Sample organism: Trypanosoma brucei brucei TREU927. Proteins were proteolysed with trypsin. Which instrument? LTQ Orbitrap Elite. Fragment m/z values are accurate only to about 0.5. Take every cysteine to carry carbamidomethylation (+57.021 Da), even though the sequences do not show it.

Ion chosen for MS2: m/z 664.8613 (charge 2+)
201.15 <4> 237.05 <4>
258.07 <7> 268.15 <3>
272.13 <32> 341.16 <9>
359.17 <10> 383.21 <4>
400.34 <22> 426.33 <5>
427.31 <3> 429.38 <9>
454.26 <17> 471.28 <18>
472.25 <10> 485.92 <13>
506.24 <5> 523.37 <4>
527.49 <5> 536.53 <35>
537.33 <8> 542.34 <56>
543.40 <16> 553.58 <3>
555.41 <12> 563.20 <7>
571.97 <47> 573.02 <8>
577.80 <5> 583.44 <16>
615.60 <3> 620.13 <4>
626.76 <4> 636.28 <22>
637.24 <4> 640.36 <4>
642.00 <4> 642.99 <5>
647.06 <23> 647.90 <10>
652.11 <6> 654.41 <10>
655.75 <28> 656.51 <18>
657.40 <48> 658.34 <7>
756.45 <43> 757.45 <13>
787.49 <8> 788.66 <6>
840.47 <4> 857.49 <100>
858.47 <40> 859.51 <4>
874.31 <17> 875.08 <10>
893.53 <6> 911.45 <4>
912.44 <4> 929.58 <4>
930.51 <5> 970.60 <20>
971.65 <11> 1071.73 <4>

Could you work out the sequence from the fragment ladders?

From precursor m/z 664.8613 and charge 2+, the neutral mass comes to 1327.708 Da.

y series (read from the C-terminus; start 19.018, water plus a proton):
y2 272.13: +253.11 = a mass that would fit P + R
y3 400.34: +128.21 = K/Q
y4 471.28: +70.94 = A
y5 542.34: +71.06 = A
y6 657.40: +115.06 = D
y7 756.45: +99.05 = V
y8 857.49: +101.04 = T
y9 970.60: +113.11 = L/I
y10 1071.73: +101.13 = T
From the end of the y ladder to the whole peptide (MH+): 256.99 = a mass that would fit A + W, or C(+57.02) + P, or E + K/Q, or R + T

b series, N-terminal end first, starting from the mass of a proton (1.007):
b? 258.07: +257.06 = a mass that would fit A + W, or C(+57.02) + P, or E + K/Q, or R + T
b? 359.17: +101.10 = T
b? 472.25: +113.08 = L/I
b? 787.49: +315.24 = a mass that would fit E + W
b? 929.58: +142.09 = perhaps A + A
Step from the final b ion to the whole peptide (MH+ - H2O): 381.12 = a gap, left open

The steps fix [257.06]TLTVDAA(K/Q)[253.11], where a mass stands for residues that they leave open. Leu and Ile weigh the same, so both are written L.

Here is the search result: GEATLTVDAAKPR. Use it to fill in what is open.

- GEA: calculated 257.101, observed 257.06
- PR: calculated 253.154, observed 253.11
The peptide's calculated mass is 1327.710 Da.

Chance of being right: 99%
Identified fragments: 258.07 [b3], 272.13 [y2], 341.16 [b4-H2O], 359.17 [b4], 383.21 [y3-NH3], 400.34 [y3], 429.38 [y8²⁺], 454.26 [b5-H2O or y4-NH3], 471.28 [y4], 472.25 [b5], 485.92 [y9²⁺], 536.53 [y10²⁺], 542.34 [y5], 543.40 [y5 iso1], 571.97 [y11²⁺], 636.28 [y12²⁺], 640.36 [y6-NH3], 654.41 [b7-H2O], 655.75 [parent-H2O²⁺], 657.40 [y6], 658.34 [y6 iso1], 756.45 [y7], 757.45 [y7 iso1], 787.49 [b8], 857.49 [y8], 911.45 [b10-H2O], 929.58 [b10], 970.60 [y9], 971.65 [y9 iso1], 1071.73 [y10]